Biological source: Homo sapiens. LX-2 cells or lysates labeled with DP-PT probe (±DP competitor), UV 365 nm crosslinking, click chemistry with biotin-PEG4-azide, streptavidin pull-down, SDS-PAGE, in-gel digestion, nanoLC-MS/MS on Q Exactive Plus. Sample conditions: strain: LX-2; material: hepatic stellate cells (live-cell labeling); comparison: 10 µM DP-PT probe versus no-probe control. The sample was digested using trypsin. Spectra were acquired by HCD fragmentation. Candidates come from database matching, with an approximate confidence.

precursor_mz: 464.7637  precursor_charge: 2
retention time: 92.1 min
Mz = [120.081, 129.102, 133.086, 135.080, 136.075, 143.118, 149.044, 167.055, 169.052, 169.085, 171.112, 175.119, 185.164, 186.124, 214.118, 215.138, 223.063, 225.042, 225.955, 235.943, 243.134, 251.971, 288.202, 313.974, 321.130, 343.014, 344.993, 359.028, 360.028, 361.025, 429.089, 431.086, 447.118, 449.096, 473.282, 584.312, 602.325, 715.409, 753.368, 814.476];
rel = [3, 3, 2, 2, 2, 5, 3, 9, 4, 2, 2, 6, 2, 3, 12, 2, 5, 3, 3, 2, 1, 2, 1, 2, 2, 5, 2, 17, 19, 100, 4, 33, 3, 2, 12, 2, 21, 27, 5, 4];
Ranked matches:
  (carb)-AVLENALR: fairly high
Modified residues: carbamylation on the N-terminus | Neutral mass: 927.513 Da
Ion assignments: 715.409 y6+, 602.325 y5+, 214.118 b2+, 473.282 y4+, 175.119 y1+, 814.476 y7+, 186.124 a2+, 584.312 y5-H2O+, 288.202 y2+